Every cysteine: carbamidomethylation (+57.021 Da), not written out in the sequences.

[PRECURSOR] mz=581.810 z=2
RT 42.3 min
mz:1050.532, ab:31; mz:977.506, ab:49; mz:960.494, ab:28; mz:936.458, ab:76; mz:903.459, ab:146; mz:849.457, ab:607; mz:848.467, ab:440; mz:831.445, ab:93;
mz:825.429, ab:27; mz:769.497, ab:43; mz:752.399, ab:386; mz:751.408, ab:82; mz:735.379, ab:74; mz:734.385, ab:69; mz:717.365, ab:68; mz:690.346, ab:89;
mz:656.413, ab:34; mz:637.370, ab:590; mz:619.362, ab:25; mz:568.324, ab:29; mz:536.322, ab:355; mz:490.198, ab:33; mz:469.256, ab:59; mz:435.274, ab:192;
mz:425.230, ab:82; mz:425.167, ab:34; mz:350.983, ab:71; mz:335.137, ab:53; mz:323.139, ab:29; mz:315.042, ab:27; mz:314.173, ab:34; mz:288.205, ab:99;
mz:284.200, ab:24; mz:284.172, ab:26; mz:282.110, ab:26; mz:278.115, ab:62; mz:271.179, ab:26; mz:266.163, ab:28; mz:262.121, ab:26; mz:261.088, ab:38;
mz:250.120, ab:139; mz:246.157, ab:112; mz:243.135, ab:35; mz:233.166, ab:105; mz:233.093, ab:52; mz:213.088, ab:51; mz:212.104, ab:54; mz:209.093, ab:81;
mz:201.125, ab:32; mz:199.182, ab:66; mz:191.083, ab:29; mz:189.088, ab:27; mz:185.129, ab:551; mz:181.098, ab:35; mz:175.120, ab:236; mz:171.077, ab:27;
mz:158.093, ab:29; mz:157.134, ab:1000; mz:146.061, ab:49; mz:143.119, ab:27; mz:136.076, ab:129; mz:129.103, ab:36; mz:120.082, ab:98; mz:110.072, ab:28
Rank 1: ALEPN[+0.9840]TTFLR (99%)
Molecular formula: C52H83N13O17
Theoretical neutral mass: 1161.6030 Da
Matched intensity: 62%
From protein: Fanconi anemia group E protein (FANCE, Q9HB96)
Protein's organism: Homo sapiens
Neutral mass: 1161.605 Da
Stretches of unproven order: A1-L2
Fragment annotation:
120.082  imm F
157.134  a2
158.093  y1-NH3
175.120  y1
185.129  b2
213.088  int PN[+0.9840]
243.135  int LE
271.179  y2-NH3
288.205  y2
314.173  b3
425.230  y7^2+
435.274  y3
536.322  y4
619.362  y5-H2O
637.370  y5
734.385  y6-H2O
752.399  y6
831.445  y7-H2O
849.457  y7

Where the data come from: Sample organism: Homo sapiens. Fragmentation technique: HCD.